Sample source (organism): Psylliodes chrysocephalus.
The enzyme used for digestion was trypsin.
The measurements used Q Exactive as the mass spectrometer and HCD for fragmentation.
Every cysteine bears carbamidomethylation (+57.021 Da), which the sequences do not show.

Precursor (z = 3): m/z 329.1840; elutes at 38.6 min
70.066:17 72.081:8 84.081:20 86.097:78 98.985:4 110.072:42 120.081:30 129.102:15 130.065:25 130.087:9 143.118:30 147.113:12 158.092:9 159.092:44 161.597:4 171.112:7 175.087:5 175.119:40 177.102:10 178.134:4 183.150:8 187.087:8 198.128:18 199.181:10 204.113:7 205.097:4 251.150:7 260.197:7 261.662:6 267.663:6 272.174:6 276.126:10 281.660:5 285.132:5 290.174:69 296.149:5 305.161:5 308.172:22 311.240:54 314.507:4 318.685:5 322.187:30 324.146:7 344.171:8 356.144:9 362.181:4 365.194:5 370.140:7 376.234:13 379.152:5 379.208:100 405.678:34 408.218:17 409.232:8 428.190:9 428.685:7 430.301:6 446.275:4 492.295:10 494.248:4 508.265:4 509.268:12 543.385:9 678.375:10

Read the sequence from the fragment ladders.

Precursor (3+) at m/z 329.1840: neutral mass 984.530 Da.

y ions: C-terminus first, starting mass water plus a proton (19.018):
y1 175.119: +156.101 = R
y2 322.187: +147.068 = F
y3 379.208: +57.021 = G
y4 492.295: +113.087 = L/I
y5 678.375: +186.080 = W
Whole peptide (MH+) minus the last y ion: 307.16 = a stretch that the mass alone does not identify

b ions in order from the N-terminus, measured from a proton (1.007):
b2 171.112: +170.105 = a gap consistent with A + V, or G + L/I
b3 308.172: +137.060 = H
b4 494.248: +186.076 = W

Together the steps give <gap 170.105>HWLGFR, with each open stretch written as its mass. L = Leu or Ile.

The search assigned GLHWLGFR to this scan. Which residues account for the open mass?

170.105 = GL (calculated 170.106)
Total: 984.529 Da calculated, 984.530 Da from the precursor.

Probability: 0.99
Fragment ions:
ion	m/z
y3	379.208
Imm-L/I	86.097
Imm-W	159.092
Imm-H	110.072
y1	175.119
Imm-F	120.081
y2	322.187
a2	143.118
b3	308.172
y6++	408.218
y5	678.375
y4	492.295
int(GF-CO)	177.102
y1-NH3	158.092
b2	171.112
int(HW)	324.146
int(LH)	251.150
int(HW-CO)	296.149
y2-NH3	305.161
int(GF)	205.097
y3-NH3	362.181
y2++	161.597
b4	494.248